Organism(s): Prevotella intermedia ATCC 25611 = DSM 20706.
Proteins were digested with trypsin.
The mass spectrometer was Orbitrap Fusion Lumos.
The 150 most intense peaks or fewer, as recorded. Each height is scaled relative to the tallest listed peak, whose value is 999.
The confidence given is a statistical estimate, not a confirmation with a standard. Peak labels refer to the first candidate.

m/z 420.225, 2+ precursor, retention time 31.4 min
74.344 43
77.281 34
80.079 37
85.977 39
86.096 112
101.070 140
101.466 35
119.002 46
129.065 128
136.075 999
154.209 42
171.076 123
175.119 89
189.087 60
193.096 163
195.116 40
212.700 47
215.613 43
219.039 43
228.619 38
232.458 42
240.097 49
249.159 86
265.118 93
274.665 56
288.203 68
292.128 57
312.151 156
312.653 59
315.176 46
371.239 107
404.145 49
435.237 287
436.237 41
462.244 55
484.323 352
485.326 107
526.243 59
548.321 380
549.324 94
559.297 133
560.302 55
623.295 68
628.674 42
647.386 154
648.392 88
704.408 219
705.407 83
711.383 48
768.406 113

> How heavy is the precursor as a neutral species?
The calculation (m/z − 1.00728) × 2 returns 838.435 Da.

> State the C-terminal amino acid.
It is arginine (R).

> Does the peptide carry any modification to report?
Yes. Modification(s): oxidation on M5.

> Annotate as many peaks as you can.
136.075 = Y immonium, 548.321 = y4, 484.323 = y4-64, 435.237 = y3, 704.408 = y6-64, 647.386 = y5-64, 101.070 = a2, 129.065 = b2, 768.406 = y6, 86.096 = L/I immonium, 485.326 = y4-64 iso1, 371.239 = y3-64, 549.324 = y4 iso1, 175.119 = y1, 648.392 = y5-64 iso1, 705.407 = y6-64 iso1, 288.203 = y2, 292.128 = b3, 274.665 = y4^2, 711.383 = y5, 436.237 = y3 iso1

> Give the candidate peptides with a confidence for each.
AGYLM[Oxidation]LR [99%]

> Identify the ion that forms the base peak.
Identity of m/z 136.075: Y immonium - the immonium ion of tyrosine.

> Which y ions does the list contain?
y1, y2, y3, y4, y5 and y6.

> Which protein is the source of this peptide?
Uncharacterized protein (CUB97_09340, A0A2M8MB08), residues 536 to 542.